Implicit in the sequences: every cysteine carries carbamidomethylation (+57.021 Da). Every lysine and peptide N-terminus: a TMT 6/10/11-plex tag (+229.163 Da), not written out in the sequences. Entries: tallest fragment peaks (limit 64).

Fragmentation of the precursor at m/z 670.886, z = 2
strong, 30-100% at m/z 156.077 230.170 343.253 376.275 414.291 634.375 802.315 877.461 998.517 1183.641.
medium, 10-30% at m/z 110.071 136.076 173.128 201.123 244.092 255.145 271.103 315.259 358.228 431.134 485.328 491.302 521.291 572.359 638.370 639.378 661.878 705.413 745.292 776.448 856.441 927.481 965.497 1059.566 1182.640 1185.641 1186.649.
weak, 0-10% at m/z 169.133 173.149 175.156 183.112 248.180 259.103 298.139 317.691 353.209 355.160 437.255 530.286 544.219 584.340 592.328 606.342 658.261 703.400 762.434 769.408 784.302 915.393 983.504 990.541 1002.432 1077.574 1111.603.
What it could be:
1) IAASMFDK (99%)
Mods: only the fixed ones; Elemental formula: C55[13C]8H103N11[15N]2O16S; Share of listed intensity explained: 40%; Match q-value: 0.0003; Observed mass: 1339.757 Da; Specificity: one end was not made by the enzyme
Matched peaks:
- 230.170: cleaved tag
- 315.259: a1
- 343.253: b1
- 376.275: y1
- 414.291: b2
- 485.328: b3
- 491.302: y2
- 572.359: b4
- 638.370: y3
- 661.878: precursor-H2O^2
- 703.400: b5
- 769.408: y4
- 856.441: y5
- 927.481: y6
- 965.497: b7
- 998.517: y7

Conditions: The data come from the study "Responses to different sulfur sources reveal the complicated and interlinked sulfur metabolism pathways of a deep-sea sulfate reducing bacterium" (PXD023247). The sample was obtained from Oceanidesulfovibrio marinus. Sample conditions: run type: fraction series; strain: CS1; material: cells. Digest: trypsin. Peptides were fragmented with HCD and the spectra were recorded on Q Exactive Plus.